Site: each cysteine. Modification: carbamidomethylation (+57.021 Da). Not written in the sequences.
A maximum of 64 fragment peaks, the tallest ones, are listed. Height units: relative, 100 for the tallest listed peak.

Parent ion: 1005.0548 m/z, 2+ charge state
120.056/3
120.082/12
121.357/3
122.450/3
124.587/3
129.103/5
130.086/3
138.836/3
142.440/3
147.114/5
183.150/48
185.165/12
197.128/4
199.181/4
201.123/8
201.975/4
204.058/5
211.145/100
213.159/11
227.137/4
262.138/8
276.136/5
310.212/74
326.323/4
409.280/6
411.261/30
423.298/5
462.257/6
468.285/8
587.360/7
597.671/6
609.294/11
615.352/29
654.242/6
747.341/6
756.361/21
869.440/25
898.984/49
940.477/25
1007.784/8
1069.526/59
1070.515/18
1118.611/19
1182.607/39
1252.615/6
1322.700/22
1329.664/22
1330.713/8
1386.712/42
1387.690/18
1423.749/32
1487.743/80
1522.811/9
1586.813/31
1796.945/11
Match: VIPLVTGFIEALFM(+15.99)TVDK
How sure: 99%
Other candidates: -
Modifications: oxidation on M14
Monoisotopic mass: 2008.0955 Da
Precursor error: -0.2 ppm
Intensity explained: 86%
Cleavages seen: 15 of 17
From protein: Small subunit processome component 20 homolog (UTP20, O75691)
Location: 536-553
Observed mass: 2008.095 Da
Order not shown by the fragments: V1-I2, T15-V16
Annotated peaks:
120.082,imm. F
129.103,y1-H2O+
130.086,y1-NH3+
147.114,y1+
183.150,internal IP-CO
185.165,a2+
201.123,internal VT
211.145,internal IP
213.159,b2+
262.138,y2+
310.212,b3+
411.261,internal PLVT
423.298,b4+
462.257,y4+
468.285,internal PLVTG
609.294,y5+
615.352,internal PLVTGF
756.361,y6+
869.440,y7+
898.984,y16++
940.477,y8+
1069.526,y9+
1118.611,y10-CH4SO+
1182.607,y10+
1322.700,y12-CH4SO+
1329.664,y11+
1386.712,y12+
1423.749,y13-CH4SO+
1487.743,y13+
1522.811,y14-CH4SO+
1586.813,y14+
1796.945,y16+

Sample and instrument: Source organism: Homo sapiens. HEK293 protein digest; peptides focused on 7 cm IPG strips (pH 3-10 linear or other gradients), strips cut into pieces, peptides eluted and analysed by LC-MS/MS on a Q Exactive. Experimental condition: run type: fraction series; strain: HEK293; material: cells; dose: 250 µg peptide; fraction: 02. Proteins were subjected to digestion with trypsin. Fragmentation type: HCD.